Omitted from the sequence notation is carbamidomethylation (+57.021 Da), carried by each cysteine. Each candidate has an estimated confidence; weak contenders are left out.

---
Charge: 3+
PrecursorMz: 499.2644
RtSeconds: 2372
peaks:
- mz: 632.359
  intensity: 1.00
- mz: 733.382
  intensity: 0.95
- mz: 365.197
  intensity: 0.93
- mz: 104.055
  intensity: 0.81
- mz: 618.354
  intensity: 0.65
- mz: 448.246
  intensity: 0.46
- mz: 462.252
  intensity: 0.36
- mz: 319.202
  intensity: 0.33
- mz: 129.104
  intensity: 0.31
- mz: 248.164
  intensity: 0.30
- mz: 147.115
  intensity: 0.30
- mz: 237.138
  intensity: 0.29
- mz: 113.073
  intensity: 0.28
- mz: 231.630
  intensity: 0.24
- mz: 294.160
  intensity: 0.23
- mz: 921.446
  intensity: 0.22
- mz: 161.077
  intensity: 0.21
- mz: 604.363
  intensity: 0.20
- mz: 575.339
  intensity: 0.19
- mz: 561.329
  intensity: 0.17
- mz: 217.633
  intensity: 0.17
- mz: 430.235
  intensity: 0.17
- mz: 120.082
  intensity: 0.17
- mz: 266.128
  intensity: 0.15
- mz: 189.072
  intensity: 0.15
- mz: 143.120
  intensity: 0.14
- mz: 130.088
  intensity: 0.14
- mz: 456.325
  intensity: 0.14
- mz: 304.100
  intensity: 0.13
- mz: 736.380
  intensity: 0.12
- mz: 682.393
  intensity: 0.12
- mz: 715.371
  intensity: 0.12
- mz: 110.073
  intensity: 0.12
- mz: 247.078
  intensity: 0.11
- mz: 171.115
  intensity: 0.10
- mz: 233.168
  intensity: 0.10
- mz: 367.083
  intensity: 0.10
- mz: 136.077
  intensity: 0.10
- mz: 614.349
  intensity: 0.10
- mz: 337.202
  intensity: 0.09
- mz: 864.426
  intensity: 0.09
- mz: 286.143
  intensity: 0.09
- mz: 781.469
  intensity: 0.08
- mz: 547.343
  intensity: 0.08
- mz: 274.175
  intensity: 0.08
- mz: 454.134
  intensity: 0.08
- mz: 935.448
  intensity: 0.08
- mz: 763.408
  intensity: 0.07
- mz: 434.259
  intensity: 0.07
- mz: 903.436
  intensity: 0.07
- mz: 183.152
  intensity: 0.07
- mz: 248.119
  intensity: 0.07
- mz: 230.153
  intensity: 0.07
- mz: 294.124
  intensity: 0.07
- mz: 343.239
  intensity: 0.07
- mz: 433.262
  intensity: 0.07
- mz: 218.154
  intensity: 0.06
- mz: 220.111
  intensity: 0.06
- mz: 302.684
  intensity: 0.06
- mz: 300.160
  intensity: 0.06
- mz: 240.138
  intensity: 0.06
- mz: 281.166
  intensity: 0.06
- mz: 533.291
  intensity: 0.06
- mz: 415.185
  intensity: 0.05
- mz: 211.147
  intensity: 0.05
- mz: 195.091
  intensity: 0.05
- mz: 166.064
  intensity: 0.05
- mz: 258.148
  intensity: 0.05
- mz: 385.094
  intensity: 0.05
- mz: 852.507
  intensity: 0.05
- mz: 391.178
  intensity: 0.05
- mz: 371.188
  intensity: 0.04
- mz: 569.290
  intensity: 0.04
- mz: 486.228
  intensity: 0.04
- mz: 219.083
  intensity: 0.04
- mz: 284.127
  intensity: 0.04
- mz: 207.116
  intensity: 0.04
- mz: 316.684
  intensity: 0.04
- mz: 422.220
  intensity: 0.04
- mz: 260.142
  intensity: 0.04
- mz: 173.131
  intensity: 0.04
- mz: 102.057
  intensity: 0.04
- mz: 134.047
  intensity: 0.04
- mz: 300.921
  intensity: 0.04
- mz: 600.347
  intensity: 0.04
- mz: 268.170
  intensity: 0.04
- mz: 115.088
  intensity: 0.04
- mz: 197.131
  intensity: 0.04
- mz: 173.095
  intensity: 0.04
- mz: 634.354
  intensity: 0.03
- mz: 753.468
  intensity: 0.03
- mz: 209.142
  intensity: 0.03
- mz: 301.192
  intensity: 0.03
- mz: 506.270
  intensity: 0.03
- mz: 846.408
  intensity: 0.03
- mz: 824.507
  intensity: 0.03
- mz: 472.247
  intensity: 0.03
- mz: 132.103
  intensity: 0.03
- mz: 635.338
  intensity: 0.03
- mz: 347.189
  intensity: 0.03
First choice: VHGAPLGMDGIEATK
Reliability: confident
Modifications: none | Formula: C64H106N18O21S | Precursor error: +14.2 ppm | Protein match: Transketolase (tkt, A0AAW8R8E8) | Location: 261-275 | Taxon: Carnobacterium divergens | Measured neutral mass: 1494.771 Da
Annotated peaks: 147.115 is y1, 248.164 is y2, 319.202 is y3, 448.246 is y4, 561.329 is y5, 281.166 is y5++, 618.354 is y6, 733.382 is y7, 864.426 is y8, 921.446 is y9, 237.138 is b2, 294.160 is b3, 365.197 is b4, 462.252 is b5, 231.630 is b5++, 575.339 is b6, 632.359 is b7, 316.684 is b7++, 763.408 is b8, 935.448 is b10, 129.104 is y1-H2O, 130.088 is y1-NH3, 230.153 is y2-H2O, 301.192 is y3-H2O, 430.235 is y4-H2O, 600.347 is y6-H2O, 715.371 is y7-H2O, 846.408 is y8-H2O, 903.436 is y9-H2O, 347.189 is b4-H2O, 614.349 is b7-H2O, 209.142 is a2, 337.202 is a4, 434.259 is a5, 547.343 is a6, 604.363 is a7, 143.120 is internal LG-CO, 161.077 is internal GM-CO, 171.115 is internal LG, 173.095 is internal AT, 183.152 is internal PL-CO, 189.072 is internal GM, 195.091 is internal HG, 211.147 is internal PL, 219.083 is internal MD-CO, 247.078 is internal MD, 266.128 is internal HGA, 268.170 is internal PLG, 286.143 is internal DGI, 300.160 is internal GIE, 304.100 is internal GMD, 415.185 is internal DGIE, 102.057 is Imm-E, 104.055 is Imm-M, 110.073 is Imm-H

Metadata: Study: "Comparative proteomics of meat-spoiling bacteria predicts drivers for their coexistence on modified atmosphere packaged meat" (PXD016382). Sample details: material: bacterial cells; medium: meat simulation medium; time: exponential growth phase. Protease: trypsin. Acquired on Q Exactive HF-X with HCD.